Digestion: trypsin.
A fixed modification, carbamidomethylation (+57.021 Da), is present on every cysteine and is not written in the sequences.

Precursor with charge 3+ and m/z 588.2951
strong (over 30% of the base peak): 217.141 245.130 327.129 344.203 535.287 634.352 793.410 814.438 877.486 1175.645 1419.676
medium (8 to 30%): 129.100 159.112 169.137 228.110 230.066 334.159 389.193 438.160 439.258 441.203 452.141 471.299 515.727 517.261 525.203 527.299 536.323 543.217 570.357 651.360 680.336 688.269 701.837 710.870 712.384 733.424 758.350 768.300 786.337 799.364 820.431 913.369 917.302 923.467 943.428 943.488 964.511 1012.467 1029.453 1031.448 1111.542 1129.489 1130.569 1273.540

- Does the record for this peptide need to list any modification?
  Yes, it has oxidation on M14.

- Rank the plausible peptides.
  IMVPGGDESGSVVM[Oxidation]QLK
Estimated confidence: near certain, 99%

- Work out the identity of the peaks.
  {"y4": 535.287, "y5": 634.352, "y6": 733.424, "y8": 877.486, "y9": 964.511, "y14": 1419.676, "b2": 245.130, "b3": 344.203, "b8": 799.364, "b10": 943.428, "y1-H2O": 129.100, "y5-CH4SO": 570.357, "y14-NH3²⁺": 701.837, "a2": 217.141, "PGGD internal": 327.129}

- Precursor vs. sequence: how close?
  m/z calculated: 588.2953. Resulting error: -0.4 ppm.

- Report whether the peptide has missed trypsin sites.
  Missed cleavages: none.